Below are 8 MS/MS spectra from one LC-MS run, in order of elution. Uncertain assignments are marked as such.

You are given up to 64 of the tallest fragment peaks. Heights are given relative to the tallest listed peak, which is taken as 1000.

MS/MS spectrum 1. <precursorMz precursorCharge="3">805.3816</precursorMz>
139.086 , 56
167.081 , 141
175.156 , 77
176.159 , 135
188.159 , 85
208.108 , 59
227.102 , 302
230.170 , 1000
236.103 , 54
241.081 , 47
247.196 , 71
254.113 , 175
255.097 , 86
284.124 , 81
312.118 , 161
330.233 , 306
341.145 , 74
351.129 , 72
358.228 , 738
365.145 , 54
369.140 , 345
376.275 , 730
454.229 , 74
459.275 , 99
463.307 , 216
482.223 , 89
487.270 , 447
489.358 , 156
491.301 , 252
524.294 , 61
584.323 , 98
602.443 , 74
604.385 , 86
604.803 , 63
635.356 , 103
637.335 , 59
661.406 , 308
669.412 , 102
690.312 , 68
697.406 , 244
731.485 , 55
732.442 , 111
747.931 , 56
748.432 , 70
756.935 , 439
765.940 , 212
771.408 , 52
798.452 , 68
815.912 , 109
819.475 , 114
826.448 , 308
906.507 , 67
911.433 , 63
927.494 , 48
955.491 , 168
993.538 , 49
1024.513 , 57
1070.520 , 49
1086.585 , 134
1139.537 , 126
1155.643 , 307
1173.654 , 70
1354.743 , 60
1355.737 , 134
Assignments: 376.275 (y1) | 491.301 (y2) | 604.385 (y3) | 661.406 (y4) | 732.442 (y5) | 819.475 (y6) | 906.507 (y7) | 993.538 (y8) | 358.228 (b1) | 487.270 (b2) | 584.323 (b3) | 697.406 (b4) | 826.448 (b5) | 955.491 (b6) | 1070.520 (b7) | 1139.537 (b8-H3PO4) | 330.233 (a1) | 459.275 (a2) | 669.412 (a4) | 798.452 (a5) | 927.494 (a6) | 227.102 (internal-EP) | 230.170 (whole tag)
Candidate sequences:
- [+229.1629]-QEPLEEDS[+79.9663]PSSSSAGLDK[+229.1629] | 95%
Backbone bonds with an ion: 15 of 17
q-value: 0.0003
Residues the ladder does not order: S8-S10

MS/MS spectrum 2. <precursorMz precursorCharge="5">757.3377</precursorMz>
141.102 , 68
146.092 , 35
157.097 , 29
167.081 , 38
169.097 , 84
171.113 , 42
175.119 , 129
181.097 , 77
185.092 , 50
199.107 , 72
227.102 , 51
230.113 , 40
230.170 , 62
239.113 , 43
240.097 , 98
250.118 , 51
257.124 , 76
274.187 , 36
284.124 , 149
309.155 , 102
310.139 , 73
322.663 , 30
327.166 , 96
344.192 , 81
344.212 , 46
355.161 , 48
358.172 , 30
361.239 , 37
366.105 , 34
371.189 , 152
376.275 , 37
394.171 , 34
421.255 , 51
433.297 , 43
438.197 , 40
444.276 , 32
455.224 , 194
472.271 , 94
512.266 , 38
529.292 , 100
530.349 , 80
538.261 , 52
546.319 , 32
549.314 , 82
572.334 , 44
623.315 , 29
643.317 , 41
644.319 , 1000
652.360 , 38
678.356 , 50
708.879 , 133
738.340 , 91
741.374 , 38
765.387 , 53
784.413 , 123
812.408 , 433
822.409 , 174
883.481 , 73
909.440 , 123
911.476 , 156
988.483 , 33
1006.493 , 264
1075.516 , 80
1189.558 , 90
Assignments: 175.119 (y1) | 274.187 (y2) | 421.255 (y3) | 549.314 (y4) | 678.356 (y5) | 765.387 (y6) | 822.409 (y7) | 909.440 (y8) | 455.224 (y8++) | 1006.493 (y9) | 344.212 (b2) | 472.271 (b3) | 529.292 (b4) | 644.319 (b5) | 741.374 (b6) | 812.408 (b7) | 911.476 (b8) | 988.483 (y9-H2O) | 1075.516 (y10-H3PO4) | 538.261 (y10-H3PO4++) | 1189.558 (y11-H3PO4) | 512.266 (b4-NH3) | 444.276 (a3) | 784.413 (a7) | 883.481 (a8) | 141.102 (internal-PA-CO) | 157.097 (internal-PS-CO) | 167.081 (internal-PS-H2O) | 169.097 (internal-PA) | 171.113 (internal-AV) | 181.097 (internal-PT-H2O) | 185.092 (internal-PS) | 199.107 (internal-PT) | 227.102 (internal-PE) | 230.113 (internal-TQ) | 257.124 (internal-QQ) | 284.124 (internal-DPA) | 309.155 (internal-PTQ-H2O) | 327.166 (internal-PTQ) | 355.161 (internal-PEQ) | 358.172 (internal-TQQ) | 366.105 (internal-PST[+79.9663]) | 623.315 (internal-PTQQPA) | 230.170 (whole tag)
Candidate sequences:
- [+229.1629]-GGQGDPAVPTQQPADPST[+79.9663]PEQQNS[+79.9663]PSGSEQFVR | 70%
- [+229.1629]-GGQGDPAVPTQQPADPS[+79.9663]TPEQQNS[+79.9663]PSGSEQFVR | 25%

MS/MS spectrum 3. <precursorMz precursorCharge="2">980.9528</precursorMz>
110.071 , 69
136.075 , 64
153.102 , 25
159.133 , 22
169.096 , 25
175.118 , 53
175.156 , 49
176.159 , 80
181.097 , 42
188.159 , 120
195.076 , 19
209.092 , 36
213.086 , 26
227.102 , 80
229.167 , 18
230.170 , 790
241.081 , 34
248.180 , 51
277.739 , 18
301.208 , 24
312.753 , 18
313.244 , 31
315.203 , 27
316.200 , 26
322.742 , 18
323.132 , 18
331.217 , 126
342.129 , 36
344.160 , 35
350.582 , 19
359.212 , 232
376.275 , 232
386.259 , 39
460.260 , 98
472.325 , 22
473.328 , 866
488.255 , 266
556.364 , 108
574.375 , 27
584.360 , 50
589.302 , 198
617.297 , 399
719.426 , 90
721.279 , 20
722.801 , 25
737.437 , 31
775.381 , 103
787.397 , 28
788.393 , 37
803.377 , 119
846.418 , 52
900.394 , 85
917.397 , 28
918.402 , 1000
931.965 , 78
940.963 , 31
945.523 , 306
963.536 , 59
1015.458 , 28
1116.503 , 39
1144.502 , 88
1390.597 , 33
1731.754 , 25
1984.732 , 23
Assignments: 376.275 (y1) | 473.328 (y2) | 359.212 (b1) | 488.255 (b2) | 617.297 (b3) | 803.377 (b4) | 918.402 (b5) | 1015.458 (b6) | 1144.502 (b7) | 556.364 (y3-H3PO4) | 719.426 (y4-H3PO4) | 945.523 (y6-H3PO4) | 900.394 (b5-H2O) | 1390.597 (b9-H3PO4) | 331.217 (a1) | 460.260 (a2) | 589.302 (a3) | 775.381 (a4) | 1116.503 (a7) | 931.965 (prec-H3PO4++) | 209.092 (internal-PE-H2O) | 213.086 (internal-DP) | 227.102 (internal-PE) | 342.129 (internal-DPE) | 136.075 (imm. Y) | 230.170 (whole tag)
Candidate sequences:
- [+229.1629]-EEEWDPEYT[+79.9663]PK[+229.1629] | 99%
Backbone bonds with an ion: 9 of 10
Residues the ladder does not order: Y8-T9

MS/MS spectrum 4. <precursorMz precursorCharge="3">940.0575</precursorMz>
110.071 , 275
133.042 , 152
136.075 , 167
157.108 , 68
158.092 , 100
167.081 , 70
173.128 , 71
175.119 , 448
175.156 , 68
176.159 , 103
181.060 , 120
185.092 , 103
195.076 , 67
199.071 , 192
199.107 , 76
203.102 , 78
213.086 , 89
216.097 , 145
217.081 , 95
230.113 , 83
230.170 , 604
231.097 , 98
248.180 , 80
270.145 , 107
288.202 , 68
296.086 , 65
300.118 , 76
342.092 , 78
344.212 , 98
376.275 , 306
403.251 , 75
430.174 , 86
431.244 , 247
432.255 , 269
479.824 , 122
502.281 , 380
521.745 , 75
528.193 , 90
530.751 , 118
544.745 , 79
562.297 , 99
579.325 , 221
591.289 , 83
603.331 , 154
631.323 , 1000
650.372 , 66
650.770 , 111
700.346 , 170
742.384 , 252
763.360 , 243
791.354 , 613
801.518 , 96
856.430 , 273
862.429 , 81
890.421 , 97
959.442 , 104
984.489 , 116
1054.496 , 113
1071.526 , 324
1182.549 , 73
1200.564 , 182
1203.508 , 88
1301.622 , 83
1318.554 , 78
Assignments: 175.119 (y1) | 288.202 (y2) | 432.255 (y4) | 579.325 (y5) | 742.384 (y6) | 856.430 (y7) | 984.489 (y8) | 1071.526 (y9) | 1200.564 (y10) | 344.212 (b1) | 431.244 (b2) | 502.281 (b3) | 631.323 (b4) | 791.354 (b5) | 890.421 (b6) | 157.108 (y1-H2O) | 158.092 (y1-NH3) | 562.297 (y5-NH3) | 1054.496 (y9-NH3) | 1182.549 (y10-H2O) | 959.442 (b7-H3PO4) | 1203.508 (b9-H3PO4) | 403.251 (a2) | 603.331 (a4) | 763.360 (a5) | 862.429 (a6) | 185.092 (internal-TT-H2O) | 199.071 (internal-DT-H2O) | 203.102 (internal-TT) | 213.086 (internal-TE-H2O) | 216.097 (internal-SQ) | 217.081 (internal-DT) | 231.097 (internal-TE) | 133.042 (imm. C(cam)) | 136.075 (imm. Y) | 230.170 (whole tag)
Candidate sequences:
- [+229.1629]-NSAEC[+57.0215]VS[+79.9663]EDDTTESQNYFGSLR | 90%
Backbone bonds with an ion: 15 of 21
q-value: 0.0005
Residues the ladder does not order: S7-T12, G19-S20

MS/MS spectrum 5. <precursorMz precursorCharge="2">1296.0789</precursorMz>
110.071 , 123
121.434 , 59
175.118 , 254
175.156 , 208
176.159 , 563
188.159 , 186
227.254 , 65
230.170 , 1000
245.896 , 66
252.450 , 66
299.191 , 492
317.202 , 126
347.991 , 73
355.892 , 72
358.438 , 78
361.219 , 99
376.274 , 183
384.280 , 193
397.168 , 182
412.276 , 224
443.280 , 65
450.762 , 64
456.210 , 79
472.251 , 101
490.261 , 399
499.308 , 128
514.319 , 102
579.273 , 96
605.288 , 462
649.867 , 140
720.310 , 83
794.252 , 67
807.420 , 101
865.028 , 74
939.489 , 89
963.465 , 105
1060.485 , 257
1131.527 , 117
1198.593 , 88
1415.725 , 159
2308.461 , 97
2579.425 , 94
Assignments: 175.118 (y1) | 361.219 (y3) | 490.261 (y4) | 605.288 (y5) | 720.310 (y6) | 1060.485 (y10) | 1131.527 (y11) | 397.168 (b1) | 472.251 (y4-H2O) | 412.276 (b2-H3PO4) | 499.308 (b3-H3PO4) | 579.273 (b3-H2O) | 456.210 (internal-PGSVD) | 230.170 (whole tag)
Candidate sequences:
- [+229.1629]-S[+79.9663]ISSS[+79.9663]NPDLAVAPGSVDDEVSR | 40%
- [+229.1629]-S[+79.9663]ISS[+79.9663]SNPDLAVAPGSVDDEVSR | 35%
- [+229.1629]-S[+79.9663]IS[+79.9663]SSNPDLAVAPGSVDDEVSR | 15%

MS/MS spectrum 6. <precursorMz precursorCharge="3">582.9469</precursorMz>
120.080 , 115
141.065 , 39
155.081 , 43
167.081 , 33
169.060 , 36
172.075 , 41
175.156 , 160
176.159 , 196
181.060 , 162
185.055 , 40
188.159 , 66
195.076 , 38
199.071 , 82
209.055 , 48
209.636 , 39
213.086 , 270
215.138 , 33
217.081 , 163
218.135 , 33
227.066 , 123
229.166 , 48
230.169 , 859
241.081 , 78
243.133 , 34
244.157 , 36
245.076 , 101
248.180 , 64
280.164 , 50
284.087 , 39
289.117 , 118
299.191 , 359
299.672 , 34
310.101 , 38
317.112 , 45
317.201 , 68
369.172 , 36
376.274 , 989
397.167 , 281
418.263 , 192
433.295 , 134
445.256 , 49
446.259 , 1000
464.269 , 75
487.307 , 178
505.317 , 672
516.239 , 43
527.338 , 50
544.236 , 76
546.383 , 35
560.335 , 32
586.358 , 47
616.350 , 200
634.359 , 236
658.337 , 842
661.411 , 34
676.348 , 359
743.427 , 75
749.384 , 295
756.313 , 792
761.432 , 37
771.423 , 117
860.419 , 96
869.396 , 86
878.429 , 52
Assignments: 376.274 (y1) | 505.317 (y2) | 634.359 (y3) | 749.384 (y4) | 878.429 (y5) | 397.167 (b1) | 544.236 (b2) | 756.313 (b4) | 869.396 (b5) | 487.307 (y2-H2O) | 244.157 (y2-H2O++) | 616.350 (y3-H2O) | 860.419 (y5-H2O) | 446.259 (b2-H3PO4) | 658.337 (b4-H3PO4) | 771.423 (b5-H3PO4) | 369.172 (a1) | 516.239 (a2) | 213.086 (internal-PD) | 215.138 (internal-IE-CO) | 217.081 (internal-ED-CO) | 227.066 (internal-ED-H2O) | 243.133 (internal-IE) | 245.076 (internal-ED) | 120.080 (imm. F) | 230.169 (whole tag)
Candidate sequences:
- [+229.1629]-S[+79.9663]FPDIEDEEK[+229.1629] | 99%
Backbone bonds with an ion: 8 of 9
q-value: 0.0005
Residues the ladder does not order: P3-D4

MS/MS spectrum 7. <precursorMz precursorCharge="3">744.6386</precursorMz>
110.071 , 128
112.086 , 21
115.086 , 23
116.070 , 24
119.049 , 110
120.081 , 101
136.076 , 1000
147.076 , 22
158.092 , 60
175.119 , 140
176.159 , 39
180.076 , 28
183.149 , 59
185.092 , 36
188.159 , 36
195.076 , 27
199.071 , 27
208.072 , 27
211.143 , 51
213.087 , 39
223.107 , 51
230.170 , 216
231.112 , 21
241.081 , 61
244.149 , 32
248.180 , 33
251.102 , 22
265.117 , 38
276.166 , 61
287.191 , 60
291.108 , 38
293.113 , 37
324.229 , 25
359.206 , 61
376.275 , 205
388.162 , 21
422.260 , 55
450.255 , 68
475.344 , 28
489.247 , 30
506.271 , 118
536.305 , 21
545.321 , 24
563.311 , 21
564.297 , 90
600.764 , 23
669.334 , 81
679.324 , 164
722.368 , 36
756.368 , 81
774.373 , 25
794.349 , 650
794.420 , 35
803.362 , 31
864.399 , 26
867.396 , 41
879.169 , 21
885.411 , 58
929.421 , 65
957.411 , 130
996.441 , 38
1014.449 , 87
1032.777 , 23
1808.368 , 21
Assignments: 175.119 (y1) | 276.166 (y2) | 287.191 (b1) | 450.255 (b2) | 564.297 (b3) | 679.324 (b4) | 794.349 (b5) | 957.411 (b6) | 158.092 (y1-NH3) | 359.206 (y3-H3PO4) | 506.271 (y4-H3PO4) | 669.334 (y5-H3PO4) | 756.368 (y6-H3PO4) | 885.411 (y7-H3PO4) | 1014.449 (y8-H3PO4) | 422.260 (a2) | 536.305 (a3) | 929.421 (a6) | 223.107 (internal-SY-CO) | 251.102 (internal-SY) | 265.117 (internal-YE-CO) | 293.113 (internal-YE) | 112.086 (imm. R-NH3) | 120.081 (imm. F) | 136.076 (imm. Y) | 230.170 (whole tag)
Candidate sequences:
- [+229.1629]-GYNDDYYEESYFT[+79.9663]TR | 95%
Backbone bonds with an ion: 8 of 14
Residues the ladder does not order: Y7-T13

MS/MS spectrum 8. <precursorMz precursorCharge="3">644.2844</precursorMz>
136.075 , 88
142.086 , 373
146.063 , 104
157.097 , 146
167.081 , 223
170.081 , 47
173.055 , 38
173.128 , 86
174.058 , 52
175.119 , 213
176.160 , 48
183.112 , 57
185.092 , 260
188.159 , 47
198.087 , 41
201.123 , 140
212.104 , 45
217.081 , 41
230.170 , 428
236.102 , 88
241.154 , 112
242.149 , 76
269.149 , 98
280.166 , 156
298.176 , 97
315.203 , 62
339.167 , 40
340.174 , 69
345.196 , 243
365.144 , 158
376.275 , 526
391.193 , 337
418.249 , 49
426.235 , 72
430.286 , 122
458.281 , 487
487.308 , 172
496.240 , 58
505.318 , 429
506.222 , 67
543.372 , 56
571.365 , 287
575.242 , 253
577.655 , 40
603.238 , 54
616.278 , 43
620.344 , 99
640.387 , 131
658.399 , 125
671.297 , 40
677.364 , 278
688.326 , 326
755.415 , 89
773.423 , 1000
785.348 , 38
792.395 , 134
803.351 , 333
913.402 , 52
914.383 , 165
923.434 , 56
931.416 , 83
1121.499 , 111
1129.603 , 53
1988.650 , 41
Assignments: 376.275 (y1) | 505.318 (y2) | 620.344 (y3) | 677.364 (y4) | 792.395 (y5) | 923.434 (y6) | 174.058 (b1) | 487.308 (y2-H2O) | 1121.499 (y8-H2O) | 146.063 (a1) | 230.170 (whole tag)
Candidate sequences:
- [+42.0106]-MLPS[+79.9663]LQESMDGDEK[+229.1629] | 65%
- [+42.0106]-MLPSLQES[+79.9663]MDGDEK[+229.1629] | 35%

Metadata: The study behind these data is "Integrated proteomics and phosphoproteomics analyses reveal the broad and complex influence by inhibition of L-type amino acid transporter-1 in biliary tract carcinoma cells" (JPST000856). Sample: Homo sapiens. Cleavage enzyme: trypsin. Data were collected on Q Exactive.